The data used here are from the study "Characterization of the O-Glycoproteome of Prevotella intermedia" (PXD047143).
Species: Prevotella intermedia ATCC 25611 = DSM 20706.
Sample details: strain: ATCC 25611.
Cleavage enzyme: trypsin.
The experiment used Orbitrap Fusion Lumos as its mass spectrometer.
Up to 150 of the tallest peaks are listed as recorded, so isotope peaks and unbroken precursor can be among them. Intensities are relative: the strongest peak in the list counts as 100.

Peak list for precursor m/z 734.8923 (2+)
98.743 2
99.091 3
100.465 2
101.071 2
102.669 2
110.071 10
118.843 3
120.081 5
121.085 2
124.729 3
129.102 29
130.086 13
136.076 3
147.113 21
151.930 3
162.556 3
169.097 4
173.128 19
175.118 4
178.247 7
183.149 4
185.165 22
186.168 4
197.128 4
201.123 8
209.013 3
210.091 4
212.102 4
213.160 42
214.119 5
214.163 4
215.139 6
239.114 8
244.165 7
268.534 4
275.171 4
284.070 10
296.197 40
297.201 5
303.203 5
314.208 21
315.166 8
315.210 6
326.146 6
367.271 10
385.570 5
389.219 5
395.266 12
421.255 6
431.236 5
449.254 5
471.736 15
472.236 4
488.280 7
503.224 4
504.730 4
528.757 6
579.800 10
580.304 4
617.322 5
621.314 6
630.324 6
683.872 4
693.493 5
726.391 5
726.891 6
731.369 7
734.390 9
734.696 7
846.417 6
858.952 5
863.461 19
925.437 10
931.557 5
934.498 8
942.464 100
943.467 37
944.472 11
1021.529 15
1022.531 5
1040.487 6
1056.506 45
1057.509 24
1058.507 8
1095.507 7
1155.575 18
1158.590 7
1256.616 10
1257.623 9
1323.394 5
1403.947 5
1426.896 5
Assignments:
ion	m/z
y1	147.113
y2	303.203
y4	488.280
y5	617.322
y6	731.369
y8	942.464
y8^2+	471.736
y9	1056.506
y9^2+	528.757
y10	1155.575
y11	1256.616
b2	213.160
b3	314.208
y1-18	129.102
y1-17	130.086
y8-17	925.437
b3-18	296.197
b4-18	395.266
a2	185.165
int TV-28	173.128
int LT-18	197.128
int TV	201.123
int NP	212.102
int VN	214.119
int LT	215.139
int TVN	315.166
int NPN	326.146
a2 13C	186.168
b2 13C	214.163
b3-18 13C	297.201
b3 13C	315.210
y8^2+ 13C	472.236
y8 13C	943.467
y8 13C2	944.472
y9 13C	1057.509
y9 13C2	1058.507
y11 13C	1257.623
Peptide matches:
1. VLTVNPNNENAK(fo)K, highly likely
Formula: C62H105N19O22 | Monoisotopic mass: 1467.7682 Da | Intensity explained: 66% | Bonds covered: 9 of 12 | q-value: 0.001 | Precursor neutral mass: 1467.770 Da